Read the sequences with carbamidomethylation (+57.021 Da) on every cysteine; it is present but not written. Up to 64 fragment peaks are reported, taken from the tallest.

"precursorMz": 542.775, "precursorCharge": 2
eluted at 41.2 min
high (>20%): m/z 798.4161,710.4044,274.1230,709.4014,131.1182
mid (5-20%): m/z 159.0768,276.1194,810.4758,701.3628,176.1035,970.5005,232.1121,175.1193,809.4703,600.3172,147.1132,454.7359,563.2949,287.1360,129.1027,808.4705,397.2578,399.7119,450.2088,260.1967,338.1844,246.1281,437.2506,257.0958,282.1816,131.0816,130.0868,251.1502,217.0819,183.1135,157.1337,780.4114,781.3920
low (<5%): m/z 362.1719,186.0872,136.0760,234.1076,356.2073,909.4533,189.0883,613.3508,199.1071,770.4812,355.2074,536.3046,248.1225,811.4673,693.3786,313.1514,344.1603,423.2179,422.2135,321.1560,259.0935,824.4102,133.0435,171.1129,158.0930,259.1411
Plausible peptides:
  TGQPTYVYR, 99%
Bonds covered: 7 of 8
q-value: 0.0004
From protein: Carboxylic ester hydrolase (Bmcce-7, E1CGA6)
Precursor neutral mass: 1083.535 Da
Stretches of unproven order: T1-G2
Peak identities: 798.4161 [y6]; 159.0768 [b2]; 701.3628 [y5]; 175.1193 [y1]; 600.3172 [y4]; 454.7359 [y7-H2O^2]; 287.1360 [b3]; 399.7119 [y6^2]; 338.1844 [y2]; 437.2506 [y3]; 131.0816 [a2]; 780.4114 [y6-H2O]; 781.3920 [y6-NH3]; 362.1719 [internal-PTY]; 136.0760 [imm Y]; 909.4533 [y7-NH3]; 344.1603 [internal-PTY-H2O]; 321.1560 [y2-NH3]; 158.0930 [y1-NH3]; 259.1411 [a3]

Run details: Material from Bombyx mori was analysed. Experimental condition: material: whole animal; time: pupa, day 3 post-pupation; stage: pupa. Proteins were subjected to digestion with trypsin. Precursors were fragmented using HCD; instrument: Orbitrap Exploris 480.